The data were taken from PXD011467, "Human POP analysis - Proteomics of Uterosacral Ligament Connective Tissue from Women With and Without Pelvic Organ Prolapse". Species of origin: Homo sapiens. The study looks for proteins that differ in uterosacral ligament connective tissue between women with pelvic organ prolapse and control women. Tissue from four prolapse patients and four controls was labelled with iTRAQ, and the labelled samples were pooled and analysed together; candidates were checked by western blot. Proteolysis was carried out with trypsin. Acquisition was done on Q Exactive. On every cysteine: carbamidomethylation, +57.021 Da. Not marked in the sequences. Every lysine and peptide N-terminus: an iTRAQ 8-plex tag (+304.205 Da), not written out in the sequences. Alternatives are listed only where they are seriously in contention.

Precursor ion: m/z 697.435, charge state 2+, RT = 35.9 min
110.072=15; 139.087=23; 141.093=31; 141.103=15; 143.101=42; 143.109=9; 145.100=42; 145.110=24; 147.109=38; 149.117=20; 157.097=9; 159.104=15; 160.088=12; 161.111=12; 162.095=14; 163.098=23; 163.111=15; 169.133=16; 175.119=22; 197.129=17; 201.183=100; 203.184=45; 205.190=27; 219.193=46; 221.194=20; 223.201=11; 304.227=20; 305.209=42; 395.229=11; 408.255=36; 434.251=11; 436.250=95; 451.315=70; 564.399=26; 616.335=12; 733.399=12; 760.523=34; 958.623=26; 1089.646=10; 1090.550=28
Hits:
  MPTPVIK (prob. 95%)
Modifications: only the fixed ones | Matched intensity: 32% | Bond coverage: 4 of 6 | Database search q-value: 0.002 | Protein: Fumarate hydratase, mitochondrial (FH, P07954) | Protein positions: 88-94 | Taxon: Homo sapiens | Neutral mass: 1392.855 Da | Residues whose order the peaks leave open: P2-T3, P4-V5
Labelled peaks: 305.209 = whole tag, 395.229 = internal PTPV, 408.255 = a1, 436.250 = b1, 451.315 = y1, 564.399 = y2, 616.335 = b3-H2O, 760.523 = y4, 958.623 = y6